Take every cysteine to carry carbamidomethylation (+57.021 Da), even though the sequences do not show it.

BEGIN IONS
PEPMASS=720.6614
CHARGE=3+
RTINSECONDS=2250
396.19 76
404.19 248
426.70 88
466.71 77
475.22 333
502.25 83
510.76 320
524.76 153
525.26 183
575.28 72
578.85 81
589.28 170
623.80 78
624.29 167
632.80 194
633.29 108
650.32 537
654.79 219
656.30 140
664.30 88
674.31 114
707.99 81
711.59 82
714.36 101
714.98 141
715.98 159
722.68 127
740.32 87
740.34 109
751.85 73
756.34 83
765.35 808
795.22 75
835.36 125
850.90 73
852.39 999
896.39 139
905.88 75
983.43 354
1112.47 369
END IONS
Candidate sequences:
1. KYLSDMNPVESMDFVNDR (fairly high, 90%)
Modifications: none | Calculated monoisotopic mass: 2158.9663 Da | Mass error: -1.8 ppm | From protein: Transcription termination factor Rho (rho, A0A444W5M3) | Order not fixed by the main ion series: K1-N7, F14-V15, N16-R18
Matched peaks:
404.19	y3
426.70	b7 2+
466.71	b8-NH3 2+
475.22	b8 2+
524.76	b9 2+
525.26	b9 2+ 13C
589.28	b10 2+
624.29	b11-NH3 2+
632.80	b11 2+
650.32	y5
654.79	y11 2+
714.98	parent-NH3 3+
765.35	y6
835.36	b7-NH3
852.39	b7
896.39	y7
983.43	y8
1112.47	y9

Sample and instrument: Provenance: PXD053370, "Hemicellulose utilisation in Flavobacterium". The analysed material came from Flavobacterium sp. F52. Sample details: strain: DSM2064 (UW101); material: whole cells; medium: minimal A medium with glucose. Digestion: trypsin. Source instrument: Orbitrap Fusion.